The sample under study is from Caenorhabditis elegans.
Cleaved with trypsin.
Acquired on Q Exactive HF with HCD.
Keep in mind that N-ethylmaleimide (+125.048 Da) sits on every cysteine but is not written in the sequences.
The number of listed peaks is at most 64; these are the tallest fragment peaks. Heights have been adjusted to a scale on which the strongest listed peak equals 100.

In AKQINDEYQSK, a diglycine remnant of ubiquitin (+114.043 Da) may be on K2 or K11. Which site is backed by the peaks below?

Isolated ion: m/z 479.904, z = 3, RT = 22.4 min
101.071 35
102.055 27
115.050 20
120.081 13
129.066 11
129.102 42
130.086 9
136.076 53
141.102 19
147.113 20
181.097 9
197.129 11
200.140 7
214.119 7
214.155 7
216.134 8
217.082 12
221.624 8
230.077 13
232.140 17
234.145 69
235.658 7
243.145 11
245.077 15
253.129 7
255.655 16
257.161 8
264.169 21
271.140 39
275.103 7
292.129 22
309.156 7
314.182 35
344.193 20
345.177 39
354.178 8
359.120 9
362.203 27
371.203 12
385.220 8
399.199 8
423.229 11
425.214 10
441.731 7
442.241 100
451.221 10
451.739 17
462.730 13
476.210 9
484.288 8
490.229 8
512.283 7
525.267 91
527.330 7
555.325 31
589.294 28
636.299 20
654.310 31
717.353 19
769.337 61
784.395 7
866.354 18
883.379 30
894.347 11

AK[+114.0429]QINDEYQSK, modified at K2. There is a fit between y2 at 234.145, b3 at 442.241 and y4 at 525.267 and K2, and none between y2 at 234.145, b3 at 442.241 and y4 at 525.267 and K11.

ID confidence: 0.99
Peaks accounted for:
y1	147.113
y2	234.145
y3	362.203
y4	525.267
y5	654.310
y6	769.337
y7	883.379
b2	314.182
b3	442.241
b3²⁺	221.624
b4	555.325
b6	784.395
y1-H2O	129.102
y1-NH3	130.086
y2-H2O	216.134
y3-H2O	344.193
y3-NH3	345.177
y5-H2O	636.299
y7-NH3	866.354
b3-NH3	425.214
a4	527.330
DE-CO internal	217.082
ND internal	230.077
DE internal	245.077
YQ internal	292.129
NDE internal	359.120
K[+114.0429]Q internal	371.203
K[+114.0429]QI internal	484.288
imm Q	101.071
imm E	102.055
imm Y	136.076